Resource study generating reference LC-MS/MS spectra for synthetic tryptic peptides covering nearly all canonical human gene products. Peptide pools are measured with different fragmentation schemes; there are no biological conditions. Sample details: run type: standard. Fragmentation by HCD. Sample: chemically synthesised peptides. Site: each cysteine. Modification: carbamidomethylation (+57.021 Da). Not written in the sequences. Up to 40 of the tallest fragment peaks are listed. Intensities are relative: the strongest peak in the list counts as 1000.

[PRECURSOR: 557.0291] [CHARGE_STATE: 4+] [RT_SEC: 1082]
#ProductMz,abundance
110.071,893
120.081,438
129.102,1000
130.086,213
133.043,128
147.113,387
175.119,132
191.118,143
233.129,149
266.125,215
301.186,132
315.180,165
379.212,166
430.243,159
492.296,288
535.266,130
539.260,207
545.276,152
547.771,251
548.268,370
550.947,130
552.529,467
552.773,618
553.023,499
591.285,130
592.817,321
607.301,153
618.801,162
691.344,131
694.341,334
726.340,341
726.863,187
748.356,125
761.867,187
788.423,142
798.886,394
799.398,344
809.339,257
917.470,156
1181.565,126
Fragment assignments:
147.113	y1
535.266	y4
809.339	y6
1181.565	y9
591.285	y9 2+
748.356	y12 2+
798.886	y13 2+
266.125	b2
379.212	b3
492.296	b4
315.180	b5 2+
607.301	b15 3+
129.102	y1-H2O
130.086	y1-NH3
552.529	precursor-H2O 4+
552.773	precursor-NH3 4+
110.071	H immonium
120.081	F immonium
133.043	C(cam) immonium
553.023	precursor-NH3 4+ iso1
Peptide: HQIIHTGEKPFKCNECVK - almost certain, 99%
PTMs: only the fixed ones; Calculated monoisotopic mass: 2224.0881 Da; Cleavages seen: 10 of 17; Measured neutral mass: 2224.087 Da; Residues the ladder does not order: H1-Q2, G7-K9, P10-K12, C13-N14, C16-V17